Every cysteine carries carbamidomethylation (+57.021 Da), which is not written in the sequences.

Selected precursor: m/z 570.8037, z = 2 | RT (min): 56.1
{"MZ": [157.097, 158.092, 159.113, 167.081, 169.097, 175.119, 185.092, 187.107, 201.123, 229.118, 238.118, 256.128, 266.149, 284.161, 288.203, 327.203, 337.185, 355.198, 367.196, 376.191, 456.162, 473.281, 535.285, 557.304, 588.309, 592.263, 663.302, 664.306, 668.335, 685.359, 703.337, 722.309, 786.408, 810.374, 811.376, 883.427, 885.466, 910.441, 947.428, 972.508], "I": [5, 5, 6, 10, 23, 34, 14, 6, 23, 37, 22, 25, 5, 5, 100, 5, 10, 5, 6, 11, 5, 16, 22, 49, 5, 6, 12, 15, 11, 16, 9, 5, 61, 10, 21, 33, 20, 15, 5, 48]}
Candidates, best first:
* APSVTQGPDLR (confidence 0.99)
Formula: C48H81N15O17
Calculated mass: 1139.5935 Da
Mass error: -0.6 ppm
Cleavages seen: 8 of 10
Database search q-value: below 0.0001
Taxon: Ruegeria pomeroyi
Precursor neutral mass: 1139.593 Da
Order not fixed by the main ion series: G7-D9
Ion assignments: 175.119 (y1 +R); 288.203 (y2 +L); 557.304 (y5 +GPD); 685.359 (y6 +Q); 786.408 (y7 +T); 972.508 (y9 +SV); 535.285 (y10^2 +P); 169.097 (b2 +AP); 256.128 (b3 +S); 355.198 (b4 +V); 158.092 (y1-NH3); 668.335 (y6-NH3); 238.118 (b3-H2O); 337.185 (b4-H2O); 327.203 (a4); 157.097 (int(PS-CO)); 159.113 (int(SV-CO)); 167.081 (int(PS-H2O)); 185.092 (int(PS)); 187.107 (int(SV)); 201.123 (int(VT)); 266.149 (int(PSV-H2O)); 284.161 (int(PSV))
Likely co-fragmented peptide: VEVFASEGSGR (2+, m/z 569.28): 229.118 (b2); 376.191 (y4); 592.263 (y6); 663.302 (y7); 810.374 (y8)

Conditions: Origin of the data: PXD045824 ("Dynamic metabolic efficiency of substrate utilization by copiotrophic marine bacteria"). Species in the dataset: Alteromonas macleodii and Ruegeria pomeroyi DSS-3. The sample: strain: DSS-3; material: cells; medium: acetate. Proteins were cut into peptides with trypsin. MS used: Orbitrap Fusion.